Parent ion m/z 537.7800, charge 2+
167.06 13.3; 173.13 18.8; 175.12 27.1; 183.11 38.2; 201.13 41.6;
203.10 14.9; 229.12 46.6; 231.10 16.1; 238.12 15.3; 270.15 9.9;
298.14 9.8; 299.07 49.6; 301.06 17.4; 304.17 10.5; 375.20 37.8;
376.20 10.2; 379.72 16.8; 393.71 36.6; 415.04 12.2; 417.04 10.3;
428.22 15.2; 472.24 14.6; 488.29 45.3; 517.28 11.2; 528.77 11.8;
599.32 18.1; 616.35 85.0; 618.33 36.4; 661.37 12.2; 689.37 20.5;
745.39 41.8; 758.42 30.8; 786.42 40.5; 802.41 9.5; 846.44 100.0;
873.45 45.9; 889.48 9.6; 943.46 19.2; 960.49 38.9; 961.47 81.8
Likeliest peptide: LDTEQLAQ[Deamidated]R [99%]
Modified residues: deamidation on Q8
Precursor error: +9.4 ppm
Source protein: Serine/threonine-protein kinase tousled-like 2 (TLK2, Q86UE8)
Protein positions: 159-167
Taxon: Homo sapiens
Precursor neutral mass: 1073.545 Da
Residues the ladder does not order: none
Annotation: 175.12 y1, 201.13 a2, 203.10 internal TE-CO, 229.12 b2, 231.10 internal TE, 304.17 y2, 375.20 y3, 472.24 y8-H2O(2+), 488.29 y4, 528.77 parent-H2O(2+), 599.32 y5-NH3, 616.35 y5, 745.39 y6, 846.44 y7, 943.46 y8-H2O, 961.47 y8

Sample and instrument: Sample origin: Homo sapiens. For digestion, trypsin was used. Precursors were fragmented using HCD.